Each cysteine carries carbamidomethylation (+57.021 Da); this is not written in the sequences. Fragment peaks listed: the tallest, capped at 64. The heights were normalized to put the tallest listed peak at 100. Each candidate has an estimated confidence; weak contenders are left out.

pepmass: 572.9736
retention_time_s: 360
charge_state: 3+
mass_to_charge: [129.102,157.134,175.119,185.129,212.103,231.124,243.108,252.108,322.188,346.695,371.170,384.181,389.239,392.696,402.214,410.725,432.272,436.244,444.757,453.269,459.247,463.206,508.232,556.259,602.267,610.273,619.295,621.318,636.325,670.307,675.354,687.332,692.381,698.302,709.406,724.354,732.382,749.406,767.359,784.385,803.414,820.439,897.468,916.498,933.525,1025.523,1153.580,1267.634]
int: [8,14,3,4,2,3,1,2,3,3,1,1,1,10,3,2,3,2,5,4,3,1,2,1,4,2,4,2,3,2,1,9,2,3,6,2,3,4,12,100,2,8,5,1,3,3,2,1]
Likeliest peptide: AIKHNQQIPNNHFR, 99%
Formula: C75H117N27O20
Calculated mass: 1715.8968 Da
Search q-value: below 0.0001
Protein: 60S ribosomal protein L13 (SMACR_12601, A0A8S8ZXY5)
Protein positions: 2-15
Species: Sordaria macrospora
Observed mass: 1715.899 Da
Residues the ladder does not order: A1-I2, K3-H4
Peaks accounted for: y6+ 784.385; a2+ 157.134; y6-NH3+ 767.359; y6++ 392.696; y5+ 687.332; b7+ 820.439; y7+ 897.468; b2+ 185.129; b6++ 346.695; y1+ 175.119; y3+ 459.247; y2+ 322.188; y8+ 1025.523; b8+ 933.525; b7-NH3++ 402.214; b4-H2O+ 432.272; HN internal 252.108; b7-NH3+ 803.414; b6+ 692.381; PNNHF internal 610.273; b11-NH3++ 621.318; b7++ 410.725; y9+ 1153.580; y5-NH3+ 670.307; PN internal 212.103; b6-NH3+ 675.354; y10+ 1267.634; b8-NH3+ 916.498; NQ internal 243.108; y4-NH3+ 556.259; y6-NH3++ 384.181; PNNH internal 463.206; NQQ internal 371.170

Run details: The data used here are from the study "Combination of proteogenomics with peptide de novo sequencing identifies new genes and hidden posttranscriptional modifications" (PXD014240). Sampled organism(s): Sordaria macrospora. The sample: strain: R19027 (wild type); genotype: wild type; genome: PRJNA391581; material: mycelium; time: 7 days; medium: BMM liquid medium; method: trypsin digestion, pH 8. The digestion used trypsin.